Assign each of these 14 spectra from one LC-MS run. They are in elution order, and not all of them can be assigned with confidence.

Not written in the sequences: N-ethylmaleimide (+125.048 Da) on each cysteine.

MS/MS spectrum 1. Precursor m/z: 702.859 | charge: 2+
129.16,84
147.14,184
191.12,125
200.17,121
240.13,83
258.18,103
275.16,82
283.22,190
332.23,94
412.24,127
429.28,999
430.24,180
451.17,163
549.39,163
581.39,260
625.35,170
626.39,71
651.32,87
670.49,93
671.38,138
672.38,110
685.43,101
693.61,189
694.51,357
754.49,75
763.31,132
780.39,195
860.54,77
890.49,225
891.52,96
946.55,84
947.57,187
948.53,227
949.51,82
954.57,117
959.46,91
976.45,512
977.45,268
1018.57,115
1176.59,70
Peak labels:
y1 +K	147.14
y2 +Q	275.16
y3 +G	332.23
y4 +P	429.28
y6 +PV	625.35
y7 +E	754.49
y9 +SI	954.57
b4	451.17
b6 +SI	651.32
b7 +E	780.39
b9 +PV	976.45
y1-H2O	129.16
y2-NH3	258.18
y4-NH3	412.24
b7-NH3	763.31
b8-NH3	860.54
b9-NH3	959.46
a9	948.53
y4 13C	430.24
y6 13C	626.39
b9 13C	977.45
Peptide: KGQDSIEPVPGQK and a sodium ion in place of a proton (+21.982 Da), position not fixed by the fragments (confidence 0.90)

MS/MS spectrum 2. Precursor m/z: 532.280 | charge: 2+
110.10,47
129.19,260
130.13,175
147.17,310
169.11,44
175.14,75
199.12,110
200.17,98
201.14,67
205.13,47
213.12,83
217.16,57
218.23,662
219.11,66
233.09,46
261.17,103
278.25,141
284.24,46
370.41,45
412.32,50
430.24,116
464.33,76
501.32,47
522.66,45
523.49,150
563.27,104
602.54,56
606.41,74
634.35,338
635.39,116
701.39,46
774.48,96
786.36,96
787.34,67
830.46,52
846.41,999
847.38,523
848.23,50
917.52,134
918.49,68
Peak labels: -
Peptide: no confident match

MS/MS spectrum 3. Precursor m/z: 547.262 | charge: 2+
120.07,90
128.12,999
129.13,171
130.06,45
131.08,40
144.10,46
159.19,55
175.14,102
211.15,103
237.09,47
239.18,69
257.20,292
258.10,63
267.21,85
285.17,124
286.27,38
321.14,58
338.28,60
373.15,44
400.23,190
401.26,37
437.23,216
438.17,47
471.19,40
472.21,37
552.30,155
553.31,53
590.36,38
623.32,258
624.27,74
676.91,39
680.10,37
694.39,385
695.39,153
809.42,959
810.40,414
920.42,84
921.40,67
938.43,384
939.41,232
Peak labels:
y1 +R	175.14
y2 +Y	338.28
y3 +V	437.23
y4 +D	552.30
y5 +A	623.32
y6 +A	694.39
y7 +D	809.42
y8 +E	938.43
b2 +(ac)-LE	285.17
b3 +D	400.23
b4 +A	471.19
y2-NH3	321.14
y8-H2O	920.42
b2-H2O	267.21
a1	128.12
a2	257.20
b3 13C	401.26
y3 13C	438.17
y4 13C	553.31
y5 13C	624.27
y6 13C	695.39
y7 13C	810.40
y8 13C	939.41
Peptide: (ac)-LEDAADVYR (confidence 0.85); or anything else (confidence 0.15)
Elemental formula: C47H72N12O18
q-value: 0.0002

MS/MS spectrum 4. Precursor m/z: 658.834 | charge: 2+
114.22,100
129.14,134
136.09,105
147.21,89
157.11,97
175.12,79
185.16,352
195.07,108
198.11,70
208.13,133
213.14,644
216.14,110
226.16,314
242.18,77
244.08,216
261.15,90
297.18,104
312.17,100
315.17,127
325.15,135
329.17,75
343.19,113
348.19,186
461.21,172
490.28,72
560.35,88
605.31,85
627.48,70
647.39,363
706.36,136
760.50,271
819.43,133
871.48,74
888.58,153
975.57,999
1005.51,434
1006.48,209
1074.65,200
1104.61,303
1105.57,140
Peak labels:
y1 +K	147.21
y4 +EDV	490.28
y5 +D	605.31
y6 +T	706.36
y7 +L	819.43
y9 +GE	1005.51
y10 +V	1104.61
b2 +(ac)-VA	213.14
b3 +V	312.17
y1-H2O	129.14
y3-H2O	343.19
b2-H2O	195.07
a1	114.22
a2	185.16
y9 13C	1006.48
y10 13C	1105.57
Peptide: (ac)-VAVGELTDEDVK (confidence 0.75); or anything else (confidence 0.25)

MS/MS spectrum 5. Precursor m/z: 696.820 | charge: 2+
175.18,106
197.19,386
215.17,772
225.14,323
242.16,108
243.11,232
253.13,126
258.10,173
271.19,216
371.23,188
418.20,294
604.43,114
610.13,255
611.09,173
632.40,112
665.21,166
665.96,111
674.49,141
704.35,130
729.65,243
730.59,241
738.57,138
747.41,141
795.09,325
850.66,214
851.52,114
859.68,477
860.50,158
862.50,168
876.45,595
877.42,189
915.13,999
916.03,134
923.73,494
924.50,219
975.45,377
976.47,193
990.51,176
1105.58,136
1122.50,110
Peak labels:
y1 +R	175.18
y6	704.35
y8 +GD	876.45
y9 +V	975.45
y10 +M(ox)	1122.50
b2 +(ac)-DL	271.19
b3 +M(ox)	418.20
b9	976.47
b2-H2O	253.13
a2	243.11
b10 or y10-NH3	1105.58
y8 13C	877.42
Peptide: (ac)-DLM(ox)VGDEASELR (confidence 0.80); or anything else (confidence 0.20)

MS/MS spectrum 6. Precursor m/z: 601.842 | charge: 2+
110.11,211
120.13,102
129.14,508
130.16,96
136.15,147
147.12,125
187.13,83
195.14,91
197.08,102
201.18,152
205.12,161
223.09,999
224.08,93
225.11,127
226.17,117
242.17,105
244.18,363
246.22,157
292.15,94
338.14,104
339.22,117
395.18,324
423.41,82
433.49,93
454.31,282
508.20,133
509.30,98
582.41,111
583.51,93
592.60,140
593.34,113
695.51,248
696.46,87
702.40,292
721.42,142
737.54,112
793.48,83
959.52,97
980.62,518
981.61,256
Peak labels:
y1 +K	147.12
y2 +P	244.18
y4 +PL	454.31
y5 +K	582.41
y6 +L	695.51
y8++ +GI	433.49
y9 +D	980.62
b2 +E(na)A	223.09
b3 +D	338.14
b4 +G	395.18
b5 +I	508.20
b9	959.52
y1-H2O	129.14
y3-H2O	339.22
b2-H2O	205.12
a2	195.14
a7	721.42
y6 13C	696.46
y9 13C	981.61
Peptide: EADGILKPLPK with a sodium ion in place of a proton (+21.982 Da) (unlocalised) (confidence 0.90)

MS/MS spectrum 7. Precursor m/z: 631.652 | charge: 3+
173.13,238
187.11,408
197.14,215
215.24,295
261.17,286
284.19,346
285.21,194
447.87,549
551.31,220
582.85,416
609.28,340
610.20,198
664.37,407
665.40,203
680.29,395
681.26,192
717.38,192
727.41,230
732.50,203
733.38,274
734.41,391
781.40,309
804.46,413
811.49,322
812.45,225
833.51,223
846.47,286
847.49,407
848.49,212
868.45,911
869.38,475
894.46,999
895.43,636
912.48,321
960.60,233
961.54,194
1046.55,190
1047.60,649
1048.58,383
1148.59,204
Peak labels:
y5	609.28
y6 +A	680.29
y7 +T	781.40
y8 +S	868.45
b5	551.31
b6 +I	664.37
b7 +F	811.49
b8 +T	912.48
b8-H2O	894.46
b8-H2O++	447.87
b6 13C	665.40
y6 13C	681.26
y8 13C	869.38
b8-H2O 13C	895.43
Peptide: (ac)-VNTHGIFTISTASM(ox)VEK (confidence 0.80); or anything else (confidence 0.20)

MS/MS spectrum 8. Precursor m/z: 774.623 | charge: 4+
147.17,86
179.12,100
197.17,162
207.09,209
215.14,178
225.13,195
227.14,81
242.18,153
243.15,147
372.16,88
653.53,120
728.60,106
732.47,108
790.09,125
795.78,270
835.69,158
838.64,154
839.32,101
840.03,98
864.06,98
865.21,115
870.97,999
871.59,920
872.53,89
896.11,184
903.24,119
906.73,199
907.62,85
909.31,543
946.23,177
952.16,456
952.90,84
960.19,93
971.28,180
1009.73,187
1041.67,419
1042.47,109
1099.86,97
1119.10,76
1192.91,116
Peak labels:
y1 +K	147.17
y6	732.47
y12++	728.60
y14++ +TL	835.69
y16++ +AA	906.73
y17++ +E	971.28
y19++ +EK	1099.86
y21++ +GE	1192.91
y21+++	795.78
y22+++ +E	838.64
y25+++ +ENP	952.16
b3 +(ac)-EAE	372.16
b2-H2O	225.13
a2	215.14
y15++ or y23+++	870.97
Peptide: (ac)-EAENPEGEEKEAATLEVERPLPMEVEK (confidence 0.70); or anything else (confidence 0.30)

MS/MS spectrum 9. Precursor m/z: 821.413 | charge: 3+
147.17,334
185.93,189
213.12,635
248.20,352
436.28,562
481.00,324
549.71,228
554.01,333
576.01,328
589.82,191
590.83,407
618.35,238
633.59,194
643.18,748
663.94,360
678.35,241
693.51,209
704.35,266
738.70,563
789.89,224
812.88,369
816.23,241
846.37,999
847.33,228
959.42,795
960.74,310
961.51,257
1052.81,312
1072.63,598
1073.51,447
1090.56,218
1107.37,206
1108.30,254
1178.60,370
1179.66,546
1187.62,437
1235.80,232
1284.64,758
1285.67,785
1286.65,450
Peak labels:
y1 +K	147.17
y2 +T	248.20
y5 +LQE	618.35
y6 +C	846.37
y7 +L	959.42
y8 +I	1072.63
y9 +D	1187.62
y10 +P	1284.64
y10++	643.18
y11++ +A	678.35
b4	436.28
b10	1178.60
b10++	589.82
b18++	1108.30
b6-NH3	704.35
b9-NH3	1090.56
y6 13C	847.33
y8 13C	1073.51
Peptide: KGLDWVKEEAPDILCLQETK with a sodium ion in place of a proton (+21.982 Da); the site is not settled (confidence 0.90)

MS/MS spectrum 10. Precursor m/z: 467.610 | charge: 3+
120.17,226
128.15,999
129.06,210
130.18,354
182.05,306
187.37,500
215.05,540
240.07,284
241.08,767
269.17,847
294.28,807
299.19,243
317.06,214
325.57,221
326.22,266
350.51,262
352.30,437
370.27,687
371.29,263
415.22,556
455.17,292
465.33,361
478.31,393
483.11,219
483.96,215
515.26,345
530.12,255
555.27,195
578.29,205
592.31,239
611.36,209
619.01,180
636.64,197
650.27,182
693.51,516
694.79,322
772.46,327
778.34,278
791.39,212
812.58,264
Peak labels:
y2 +FK	294.28
y4 +AI	478.31
y5 +N	592.31
y6 +T	693.51
b2 +(ac)-II	269.17
b3 +T	370.27
b6 +LAG	611.36
b3-H2O	352.30
b4-H2O	465.33
b12-H2O++	619.01
a1	128.15
imm F	120.17
Peptide: (ac)-IITLAGPTNAIFK (confidence 0.90)
Elemental formula: C66H109N15O18
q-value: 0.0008

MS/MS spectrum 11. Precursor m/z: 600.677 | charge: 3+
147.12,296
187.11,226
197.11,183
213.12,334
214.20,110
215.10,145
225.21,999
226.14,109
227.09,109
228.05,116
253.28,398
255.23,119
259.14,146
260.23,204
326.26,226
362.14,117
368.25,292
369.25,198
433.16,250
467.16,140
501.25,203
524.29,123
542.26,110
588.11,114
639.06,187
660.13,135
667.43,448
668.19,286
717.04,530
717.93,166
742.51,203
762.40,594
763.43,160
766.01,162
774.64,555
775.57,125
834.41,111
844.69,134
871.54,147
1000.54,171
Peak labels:
y1 +K	147.12
y2 +I	260.23
y3++ +I	187.11
y4 +Q	501.25
y6 +LK	742.51
y7 +E	871.54
y8 +E	1000.54
y10++ +FE	639.06
y11++ +G	667.43
y12++ +V	717.04
y13++ +D	774.64
b2 +(+26)-IL	253.28
b3 +D	368.25
b4 +V	467.16
b5 +G	524.29
a2	225.21
b13-H2O++ or b13-NH3++	762.40
Peptide: (+26)-ILDVGFEEELKQIIK (confidence 0.85); or anything else (confidence 0.15)
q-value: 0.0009

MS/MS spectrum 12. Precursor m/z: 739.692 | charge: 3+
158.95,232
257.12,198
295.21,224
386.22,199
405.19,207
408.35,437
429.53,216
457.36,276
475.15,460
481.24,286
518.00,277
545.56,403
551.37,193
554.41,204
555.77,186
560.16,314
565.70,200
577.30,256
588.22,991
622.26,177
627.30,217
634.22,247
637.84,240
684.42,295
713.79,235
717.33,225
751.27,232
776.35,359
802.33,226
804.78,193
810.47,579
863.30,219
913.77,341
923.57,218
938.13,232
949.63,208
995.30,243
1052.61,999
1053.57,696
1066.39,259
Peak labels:
y4	554.41
y6 +QQ	810.47
y7 +L	923.57
y8 +E	1052.61
b4	475.15
b5 +I	588.22
b6 +Y	751.27
b8 +ED	995.30
b9 +A	1066.39
y8 13C	1053.57
Peptide: (ac)-TDSEIYEDAVELQQFFIK (confidence 0.85); or anything else (confidence 0.15)
Elemental formula: C101H149N21O35
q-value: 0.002

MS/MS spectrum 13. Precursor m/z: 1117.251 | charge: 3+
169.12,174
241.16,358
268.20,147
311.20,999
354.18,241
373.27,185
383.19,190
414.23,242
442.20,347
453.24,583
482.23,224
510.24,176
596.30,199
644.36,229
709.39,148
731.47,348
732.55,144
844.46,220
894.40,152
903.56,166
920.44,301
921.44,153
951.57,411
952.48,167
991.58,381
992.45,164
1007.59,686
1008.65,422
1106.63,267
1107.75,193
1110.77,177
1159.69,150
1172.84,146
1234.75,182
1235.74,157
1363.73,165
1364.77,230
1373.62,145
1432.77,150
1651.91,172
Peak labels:
y3 +LLK	373.27
y6 +SLA	644.36
y7 +S	731.47
y8 +I	844.46
y9 +Y	1007.59
y10 +V	1106.63
y11 +Q	1234.75
y12 +E	1363.73
b4	311.20
b5 +M	442.20
b7 +PG	596.30
b8 +L	709.39
b10 +GQ	894.40
b11 +G	951.57
b16	1432.77
a2	169.12
a5	414.23
y7 13C	732.55
b11 13C	952.48
y9 13C	1008.65
y10 13C	1107.75
y11 13C	1235.74
Peptide: (+26)-LGGGMPGLGQGPPTDAPAVDTAEQVYISSLALLK (confidence 0.40); or anything else (confidence 0.60)

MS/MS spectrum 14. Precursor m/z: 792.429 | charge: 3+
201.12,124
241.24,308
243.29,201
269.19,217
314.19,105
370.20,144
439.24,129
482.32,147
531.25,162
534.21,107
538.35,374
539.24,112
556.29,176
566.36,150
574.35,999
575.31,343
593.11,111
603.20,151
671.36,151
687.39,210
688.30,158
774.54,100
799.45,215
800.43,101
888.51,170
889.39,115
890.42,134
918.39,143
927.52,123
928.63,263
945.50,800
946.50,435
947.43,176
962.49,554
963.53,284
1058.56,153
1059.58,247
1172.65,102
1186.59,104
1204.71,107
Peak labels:
y6	574.35
y7 +L	687.39
y8 +S	774.54
y9 +N	888.51
y10 +G	945.50
y11 +I	1058.56
b2 +(ac)-IL	269.19
b3 +T	370.20
b5 +SV	556.29
b6 +D	671.36
b7 +Q	799.45
b8 +Y	962.49
b10 +LE	1204.71
y2-NH3	201.12
y10-H2O	927.52
b4-H2O	439.24
b10-H2O	1186.59
a2	241.24
b5-H2O or b9++	538.35
y6 13C	575.31
b7 13C	800.43
y9 13C	889.39
y10 13C	946.50
b8 13C	963.53
Peptide: (ac)-ILTSVDQYLELIGNSLPGTTAK (confidence 0.85); or anything else (confidence 0.15)
Elemental formula: C106H175N25O36
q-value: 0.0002

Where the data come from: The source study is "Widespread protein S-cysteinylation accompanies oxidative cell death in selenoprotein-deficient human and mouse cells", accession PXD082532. Species in the dataset: Homo sapiens and Mus musculus. Experimental condition: extract: in-gel tryptic digest. Proteins were digested with trypsin. For these measurements the instrument was Orbitrap Fusion Lumos and fragmentation was done by HCD. Fragment masses are of low resolution, good to about 0.5 m/z.